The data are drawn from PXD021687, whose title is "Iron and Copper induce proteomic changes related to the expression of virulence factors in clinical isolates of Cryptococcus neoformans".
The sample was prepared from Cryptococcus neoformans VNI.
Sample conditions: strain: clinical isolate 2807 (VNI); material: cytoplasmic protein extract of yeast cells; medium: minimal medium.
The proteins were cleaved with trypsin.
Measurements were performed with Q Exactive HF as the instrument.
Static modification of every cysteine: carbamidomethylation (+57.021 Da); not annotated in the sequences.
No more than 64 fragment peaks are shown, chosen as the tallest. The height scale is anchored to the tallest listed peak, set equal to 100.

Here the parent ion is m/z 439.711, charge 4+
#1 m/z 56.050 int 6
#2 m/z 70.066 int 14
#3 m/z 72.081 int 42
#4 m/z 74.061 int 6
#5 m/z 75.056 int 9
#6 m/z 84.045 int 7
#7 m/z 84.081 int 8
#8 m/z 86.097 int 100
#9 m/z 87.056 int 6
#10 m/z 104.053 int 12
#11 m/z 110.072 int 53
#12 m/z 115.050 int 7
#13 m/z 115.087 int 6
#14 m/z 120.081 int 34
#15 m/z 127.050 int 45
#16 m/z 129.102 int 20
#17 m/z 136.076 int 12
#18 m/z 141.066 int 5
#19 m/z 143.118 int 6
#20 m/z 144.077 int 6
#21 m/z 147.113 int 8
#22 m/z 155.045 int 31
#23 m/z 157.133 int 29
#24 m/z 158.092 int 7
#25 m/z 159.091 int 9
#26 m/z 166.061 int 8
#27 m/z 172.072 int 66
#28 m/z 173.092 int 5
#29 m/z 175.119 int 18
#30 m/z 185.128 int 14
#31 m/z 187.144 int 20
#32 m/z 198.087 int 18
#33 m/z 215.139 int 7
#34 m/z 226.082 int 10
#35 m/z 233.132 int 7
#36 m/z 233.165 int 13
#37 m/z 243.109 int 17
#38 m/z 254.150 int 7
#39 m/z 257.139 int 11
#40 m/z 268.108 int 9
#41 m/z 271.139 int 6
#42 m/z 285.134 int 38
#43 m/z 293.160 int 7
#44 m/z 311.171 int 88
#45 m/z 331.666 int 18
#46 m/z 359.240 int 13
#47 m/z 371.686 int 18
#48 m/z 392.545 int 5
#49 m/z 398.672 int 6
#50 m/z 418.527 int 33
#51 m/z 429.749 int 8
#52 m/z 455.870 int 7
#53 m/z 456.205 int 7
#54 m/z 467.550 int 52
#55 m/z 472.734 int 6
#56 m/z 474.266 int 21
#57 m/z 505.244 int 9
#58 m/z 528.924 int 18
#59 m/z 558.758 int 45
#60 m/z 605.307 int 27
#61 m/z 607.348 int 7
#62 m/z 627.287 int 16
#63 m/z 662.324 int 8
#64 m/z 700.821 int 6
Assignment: GNAIFHGDTTHMDAIR
Est. probability: 0.99
Modified residues: none
From protein: 2,3-bisphosphoglycerate-independent phosphoglycerate mutase (CNAG_06900, J9VL33)
Location: 43-58
Protein's organism: Cryptococcus neoformans
Observed mass: 1754.815 Da
Assignments:
immonium T: 74.061
immonium L/I: 86.097
immonium N: 87.056
immonium M: 104.053
immonium H: 110.072
immonium F: 120.081
a2: 144.077
b2-NH3: 155.045
int. AI-CO: 157.133
y1-NH3: 158.092
b2: 172.072
y1: 175.119
int. AI: 185.128
b3-NH3: 226.082
b3: 243.109
int. FH-CO: 257.139
int. FH: 285.134
y3: 359.240
y6(2+): 371.686
y11(3+): 418.527
y12(3+): 467.550
y8(2+): 472.734
y4: 474.266
y13(3+): 505.244
y14(3+): 528.924
y10(2+): 558.758
y5: 605.307
y11(2+): 627.287
y12(2+): 700.821